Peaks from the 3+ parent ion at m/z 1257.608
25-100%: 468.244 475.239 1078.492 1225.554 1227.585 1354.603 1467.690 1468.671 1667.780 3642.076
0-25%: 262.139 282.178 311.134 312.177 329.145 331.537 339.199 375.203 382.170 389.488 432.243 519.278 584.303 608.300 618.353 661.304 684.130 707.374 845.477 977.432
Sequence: ALAEQAMINFLNSETDQVQSLLEFTTSQADYHR, probability 90%
Elemental formula: C163H252N44O57S
Backbone bonds with an ion: 10 of 32
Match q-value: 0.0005
Neutral mass: 3769.802 Da
Residues the ladder does not order: A1-A6, M7-Q19, S20-L21, T26-Q28, A29-D30, H32-R33
Fragment annotation: y2 +HR at 312.177, y3 +Y at 475.239, y5 +AD at 661.304, y8 +TSQ at 977.432, y9 +T at 1078.492, y10 +F at 1225.554, y11 +E at 1354.603, y12 +L at 1467.690, y14 +SL at 1667.780, b6 at 584.303, int(AEQ-H2O) at 311.134, int(AEQ) at 329.145, int(INF) at 375.203

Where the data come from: The sample under study is from Schistosoma mansoni. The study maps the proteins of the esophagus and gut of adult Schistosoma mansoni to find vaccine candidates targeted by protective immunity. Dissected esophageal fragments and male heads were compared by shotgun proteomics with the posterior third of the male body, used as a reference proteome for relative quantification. The proteins underwent trypsin digestion.